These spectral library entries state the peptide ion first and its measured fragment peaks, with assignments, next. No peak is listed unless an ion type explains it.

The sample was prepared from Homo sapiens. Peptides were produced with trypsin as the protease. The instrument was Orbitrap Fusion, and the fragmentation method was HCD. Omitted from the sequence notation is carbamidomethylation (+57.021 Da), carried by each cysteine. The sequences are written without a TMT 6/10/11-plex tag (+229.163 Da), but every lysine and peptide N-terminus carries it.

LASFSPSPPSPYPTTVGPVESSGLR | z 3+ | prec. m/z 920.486
901.478,"100" [y9]
1299.690,"80" [y13]
735.424,"62" [b5]
844.453,"34" [y8]
282.145,"33" [int PSP]
1200.646,"28" [b10]
1559.807,"27" [y15]
1000.543,"26" [y10]
648.393,"23" [b4]
1101.589,"21" [y11]
542.260,"17" [int PPSPY]
1202.641,"17" [y12]
264.134,"16" [int PSP-H2O]
233.128,"14" [int PY-CO]
1460.762,"14" [b12]
650.349,"13" [y13^2+]
519.289,"13" [y5]
501.323,"12" [b3]
717.414,"11" [b5-H2O]
230.170,"10" [cleaved tag]
1743.890,"10" [y17]
343.254,"8" [b1]
414.291,"8" [b2]
1172.651,"8" [a10]
261.123,"7" [int PY]
185.093,"7" [int SP]
254.150,"6" [int VGP]
1282.681,"6" [y13-H2O 13C]
648.332,"6" [y6]
175.119,"6" [y1]
1281.679,"6" [y13-H2O]
1646.837,"6" [y16]
300.156,"6" [int PTT]
707.432,"6" [a5]
1182.639,"5" [b10-H2O]
199.108,"5" [int PT]
620.396,"5" [a4]
171.113,"5" [int GL]
911.967,"4" [y18-H2O^2+]
195.113,"4" [int PP]
167.082,"4" [int SP-H2O]
884.444,"4" [y9-NH3]
157.097,"4" [int VG]
1432.777,"4" [a12]
630.382,"4" [b4-H2O]
136.075,"4" [immonium Y]
641.340,"4" [y13-H2O^2+]
560.272,"4" [int PYPTT]
379.198,"4" [int PSPP]
445.207,"3" [int PSPY]
181.097,"3" [int PT-H2O]
Assignment confidence: firm

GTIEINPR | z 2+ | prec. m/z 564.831
630.368,"100" [b4]
857.494,"90" [b6]
255.145,"79" [y2-NH3]
499.299,"48" [y4]
743.451,"45" [b5]
230.170,"44" [cleaved tag]
272.172,"27" [y2]
501.323,"24" [b3]
175.119,"20" [y1]
369.187,"19" [y3-NH3]
388.239,"16" [b2]
555.827,"16" [precursor-H2O^2+]
842.473,"13" [y7]
741.425,"12" [y6]
829.504,"12" [a6]
287.191,"10" [b1]
102.055,"10" [immonium E]
715.457,"8" [a5]
473.329,"7" [a3]
158.092,"7" [y1-NH3]
628.342,"6" [y5]
360.244,"6" [a2]
840.474,"6" [b6-NH3]
112.087,"5" [immonium R-NH3]
386.215,"5" [y3]
Assignment confidence: firm

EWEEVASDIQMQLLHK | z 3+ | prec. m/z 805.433
513.334,"100" [y2]
1175.541,"98" [b8]
376.275,"72" [y1]
626.418,"49" [y3]
902.446,"48" [b5]
803.379,"41" [b4]
739.504,"40" [y4]
1288.625,"36" [b9]
230.170,"32" [cleaved tag]
973.481,"28" [b6]
998.604,"24" [y6]
867.564,"22" [y5]
257.171,"21" [y2^2+]
1416.685,"19" [b10]
104.053,"17" [immonium M]
674.335,"15" [b3]
101.071,"14" [immonium Q]
850.536,"12" [y5-NH3]
110.071,"10" [immonium H]
1547.729,"10" [b11]
260.106,"10" [int QM]
242.150,"9" [int IQ]
359.213,"9" [b1]
1060.520,"9" [b7]
313.713,"9" [y3^2+]
Assignment confidence: firm

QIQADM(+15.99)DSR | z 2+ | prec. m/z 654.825
622.825,"100" [precursor-CH4SO^2+]
262.151,"45" [y2]
983.499,"24" [b7-CH4SO]
785.436,"14" [b5]
358.228,"10" [b1]
460.215,"8" [y4-CH4SO]
1047.497,"8" [b7]
230.170,"6" [cleaved tag]
471.313,"5" [b2]
887.422,"5" [y8-CH4SO]
599.371,"5" [b3]
757.441,"4" [a5]
175.119,"4" [y1]
524.213,"4" [y4]
670.408,"3" [b4]
330.233,"3" [a1]
774.337,"3" [y7-CH4SO]
245.125,"2" [y2-NH3]
951.417,"2" [y8]
443.316,"2" [a2]
158.092,"2" [y1-NH3]
112.087,"1" [immonium R-NH3]
868.471,"1" [b6-CH4SO]
571.376,"1" [a3]
838.335,"1" [y7]
Assignment confidence: firm

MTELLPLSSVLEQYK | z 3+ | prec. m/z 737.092
817.470,"100" [b5]
539.340,"35" [y2]
376.275,"35" [y1]
909.525,"34" [y5]
704.387,"32" [b4]
796.441,"28" [y4]
667.399,"21" [y3]
230.170,"15" [cleaved tag]
1183.657,"15" [b9-H2O]
211.144,"12" [int LP]
183.149,"11" [int LP-CO]
591.301,"9" [b3]
298.176,"8" [int PLS]
280.165,"8" [int PLS-H2O]
650.372,"6" [y3-NH3]
1027.606,"5" [b7]
243.134,"5" [int EL]
1201.669,"4" [b9]
778.428,"4" [y4-H2O]
1096.625,"3" [b8-H2O]
101.071,"3" [immonium Q]
799.454,"3" [b5-H2O]
324.227,"3" [int LLP]
Assignment confidence: firm